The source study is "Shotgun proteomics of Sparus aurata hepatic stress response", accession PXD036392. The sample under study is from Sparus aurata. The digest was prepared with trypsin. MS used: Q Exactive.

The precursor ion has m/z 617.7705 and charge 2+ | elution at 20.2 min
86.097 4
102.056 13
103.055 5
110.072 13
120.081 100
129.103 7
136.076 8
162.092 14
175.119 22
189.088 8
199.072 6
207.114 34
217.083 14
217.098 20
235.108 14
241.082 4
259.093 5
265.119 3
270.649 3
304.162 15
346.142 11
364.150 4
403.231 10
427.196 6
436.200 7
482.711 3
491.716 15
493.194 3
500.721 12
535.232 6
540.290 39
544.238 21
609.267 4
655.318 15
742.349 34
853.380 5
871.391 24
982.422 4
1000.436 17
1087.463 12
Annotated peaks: 175.119 -> y1, 304.162 -> y2, 403.231 -> y3, 540.290 -> y4, 655.318 -> y5, 742.349 -> y6, 871.391 -> y7, 436.200 -> y7^2, 1000.436 -> y8, 500.721 -> y8^2, 1087.463 -> y9, 544.238 -> y9^2, 235.108 -> b2, 364.150 -> b3, 493.194 -> b4, 853.380 -> y7-H2O, 427.196 -> y7-H2O^2, 982.422 -> y8-H2O, 491.716 -> y8-H2O^2, 535.232 -> y9-H2O^2, 217.098 -> b2-H2O, 346.142 -> b3-H2O, 207.114 -> a2, 189.088 -> internal SE-CO, 199.072 -> internal SE-H2O, 217.083 -> internal SE, 241.082 -> internal EE-H2O, 259.093 -> internal EE, 102.056 -> E immonium, 110.072 -> H immonium, 120.081 -> F immonium
Peptide: FSEESDHVER
Chance of being right: 0.99
Mods: none
Molecular formula: C51H75N15O21
Error: +0.2 ppm
Explained intensity: 91%
Stretches of unproven order: none